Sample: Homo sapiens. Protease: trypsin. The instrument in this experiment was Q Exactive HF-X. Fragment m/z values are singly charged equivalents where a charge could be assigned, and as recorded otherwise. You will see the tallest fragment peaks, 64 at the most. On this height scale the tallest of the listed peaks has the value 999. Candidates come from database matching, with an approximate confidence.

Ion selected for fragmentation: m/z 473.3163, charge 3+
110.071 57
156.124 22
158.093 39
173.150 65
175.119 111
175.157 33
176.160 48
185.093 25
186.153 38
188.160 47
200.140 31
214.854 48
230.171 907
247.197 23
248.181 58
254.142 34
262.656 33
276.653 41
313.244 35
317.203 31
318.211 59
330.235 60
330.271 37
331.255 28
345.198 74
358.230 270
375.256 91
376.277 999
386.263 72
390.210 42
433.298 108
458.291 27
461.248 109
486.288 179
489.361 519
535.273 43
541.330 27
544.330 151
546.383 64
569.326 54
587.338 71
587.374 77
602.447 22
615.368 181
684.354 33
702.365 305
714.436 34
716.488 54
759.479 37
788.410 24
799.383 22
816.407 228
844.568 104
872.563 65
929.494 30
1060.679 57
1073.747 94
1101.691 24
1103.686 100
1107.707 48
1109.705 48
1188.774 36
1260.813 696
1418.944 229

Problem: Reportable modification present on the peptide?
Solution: Yes, it carries a TMT 6/10/11-plex tag on the N-terminus, a TMT 6/10/11-plex tag on K2 and a TMT 6/10/11-plex tag on K7.

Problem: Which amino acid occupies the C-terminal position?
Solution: Lysine, i.e. K.

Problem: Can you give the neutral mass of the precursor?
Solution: Result 1416.927 Da; calc: (m/z − 1.00728) × 3.

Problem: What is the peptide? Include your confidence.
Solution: [TMT6plex]-DK[TMT6plex]GLLGK[TMT6plex] [99%]

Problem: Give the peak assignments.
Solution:
ion	m/z
cleaved tag	230.17
a1	317.20
y4++	330.24
b1	345.20
y1	376.28
y2	433.30
y3	546.38
y5	716.49
b3	759.48
a4	844.57
b4	872.56
y6	1073.75

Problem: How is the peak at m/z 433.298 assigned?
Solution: That peak, m/z 433.298, is y2: the last 2 residues (GK), charge 1+.

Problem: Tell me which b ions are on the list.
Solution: b1, b3 and b4.

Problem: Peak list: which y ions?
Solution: y1, y2, y3, y4, y5 and y6.